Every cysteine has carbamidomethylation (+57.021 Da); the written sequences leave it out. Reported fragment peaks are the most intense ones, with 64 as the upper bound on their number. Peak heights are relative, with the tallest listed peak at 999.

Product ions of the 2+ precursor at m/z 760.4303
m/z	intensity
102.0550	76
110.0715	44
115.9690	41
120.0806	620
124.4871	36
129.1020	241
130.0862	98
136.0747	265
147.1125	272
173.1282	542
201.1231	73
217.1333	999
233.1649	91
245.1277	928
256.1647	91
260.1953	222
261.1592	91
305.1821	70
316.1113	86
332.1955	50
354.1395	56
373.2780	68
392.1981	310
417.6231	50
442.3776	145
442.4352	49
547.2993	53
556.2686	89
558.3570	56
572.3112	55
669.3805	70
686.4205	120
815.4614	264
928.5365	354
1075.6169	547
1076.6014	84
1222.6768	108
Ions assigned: 102.0550 [Imm-E], 120.0806 [Imm-F], 129.1020 [y1-H2O], 130.0862 [y1-NH3], 147.1125 [y1], 173.1282 [a2], 201.1231 [b2], 217.1333 [internal PF-CO], 233.1649 [internal FL-CO], 245.1277 [internal PF], 260.1953 [y2], 261.1592 [internal FL], 373.2780 [y3], 392.1981 [internal PFF], 558.3570 [y5], 669.3805 [y6-NH3], 686.4205 [y6], 815.4614 [y7], 928.5365 [y8], 1075.6169 [y9], 1222.6768 [y10]
Rank 1: SIPFFLEQNALLK
Posterior probability: 0.99
Chemical formula: C73H114N16O19 | Monoisotopic mass: 1518.8446 Da | Error: +0.9 ppm | Intensity explained: 83% | From protein: Uncharacterized protein (HMPREF9195_00382, A0AA87TFM0)

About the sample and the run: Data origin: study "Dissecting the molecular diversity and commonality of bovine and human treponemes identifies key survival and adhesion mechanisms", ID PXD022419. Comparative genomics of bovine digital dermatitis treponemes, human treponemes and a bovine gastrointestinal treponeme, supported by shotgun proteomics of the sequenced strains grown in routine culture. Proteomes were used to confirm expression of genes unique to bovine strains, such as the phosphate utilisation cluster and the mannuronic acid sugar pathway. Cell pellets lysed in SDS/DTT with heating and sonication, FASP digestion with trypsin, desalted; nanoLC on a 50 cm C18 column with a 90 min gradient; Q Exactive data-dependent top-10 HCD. Sample conditions: material: cell pellet. Peptides were generated by digestion with trypsin. Measured on Q Exactive.